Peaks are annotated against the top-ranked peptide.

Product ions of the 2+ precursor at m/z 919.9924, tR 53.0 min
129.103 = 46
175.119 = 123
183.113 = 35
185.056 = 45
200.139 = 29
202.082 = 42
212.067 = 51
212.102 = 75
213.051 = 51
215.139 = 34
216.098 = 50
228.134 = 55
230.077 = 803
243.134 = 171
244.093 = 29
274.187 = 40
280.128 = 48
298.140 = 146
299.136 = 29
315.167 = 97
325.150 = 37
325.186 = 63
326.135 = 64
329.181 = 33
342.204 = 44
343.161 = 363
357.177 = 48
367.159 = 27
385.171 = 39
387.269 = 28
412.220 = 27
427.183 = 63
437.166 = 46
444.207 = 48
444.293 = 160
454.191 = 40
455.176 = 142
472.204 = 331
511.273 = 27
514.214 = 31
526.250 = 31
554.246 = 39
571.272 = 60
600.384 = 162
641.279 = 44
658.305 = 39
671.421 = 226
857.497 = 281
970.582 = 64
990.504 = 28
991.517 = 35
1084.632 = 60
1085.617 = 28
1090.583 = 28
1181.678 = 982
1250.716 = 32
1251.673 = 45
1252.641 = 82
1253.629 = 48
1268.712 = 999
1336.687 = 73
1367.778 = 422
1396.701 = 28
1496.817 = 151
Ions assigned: y1 = 175.119 | y2 = 274.187 | y3 = 387.269 | y4 = 444.293 | y6 = 600.384 | y7 = 671.421 | y8 = 857.497 | y9 = 970.582 | y10 = 1084.632 | y11 = 1181.678 | y12 = 1268.712 | y13 = 1367.778 | y14 = 1496.817 | b2 = 230.077 | b3 = 343.161 | b4 = 472.204 | b5 = 571.272 | b6 = 658.305 | y12-NH3 = 1251.673 | b2-H2O = 212.067 | b2-NH3 = 213.051 | b3-H2O = 325.150 | b3-NH3 = 326.135 | b4-H2O = 454.191 | b4-NH3 = 455.176 | b5-NH3 = 554.246 | b6-NH3 = 641.279 | a2 = 202.082 | a3 = 315.167 | a4 = 444.207 | NL-CO internal = 200.139 | PN internal = 212.102 | LE-CO internal = 215.139 | NL internal = 228.134 | LE internal = 243.134 | SPN internal = 299.136 | PNL internal = 325.186 | LEV internal = 342.204 | NLE internal = 357.177 | SPNL internal = 412.220
Match: DNLEVSPNLWAGVGLVR
Assignment confidence: 98%
Next best: n/a
Elemental formula: C82H131N23O25
Calculated mass: 1837.9686 Da
Mass error: +0.9 ppm
Bonds covered: 14 of 16
Neutral mass: 1837.970 Da
Residues the ladder does not order: D1-N2, G12-V13

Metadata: The enzyme used for digestion was trypsin. Instrument: Q Exactive.